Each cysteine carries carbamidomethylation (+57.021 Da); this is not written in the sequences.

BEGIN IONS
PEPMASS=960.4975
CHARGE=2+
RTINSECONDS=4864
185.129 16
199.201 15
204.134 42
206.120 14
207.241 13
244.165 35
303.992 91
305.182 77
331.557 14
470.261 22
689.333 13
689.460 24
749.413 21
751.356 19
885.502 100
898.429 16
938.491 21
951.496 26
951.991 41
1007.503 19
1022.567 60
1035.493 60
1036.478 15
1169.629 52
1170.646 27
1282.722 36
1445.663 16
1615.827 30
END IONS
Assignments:
y2 +GK: 204.134
y3 +T: 305.182
y8: 885.502
y9 +H: 1022.567
y10 +F: 1169.629
y11 +L: 1282.722
y13^2+ +SQ: 749.413
b7: 751.356
b8 +F: 898.429
b9 +H: 1035.493
b14: 1615.827
precursor-H2O^2+: 951.496
precursor-NH3^2+: 951.991
Likeliest peptide: TGTYSQLFHPEQLITGK 0.90
Chemical formula: C87H134N22O27; Intensity explained: 62%; Bonds covered: 7 of 16; Protein: Tubulin, alpha 2 isoform X1 (tuba2, A0AC58GPU6); Protein's organism: Danio rerio; Precursor neutral mass: 1918.980 Da; Residues whose order the peaks leave open: T1-Y4, S5-Q6, P10-I14, G16-K17

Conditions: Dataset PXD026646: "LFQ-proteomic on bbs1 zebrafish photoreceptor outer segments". Sample source (organism): Danio rerio. Protein digestion was performed with trypsin. Recorded with HCD fragmentation (instrument: Q Exactive HF).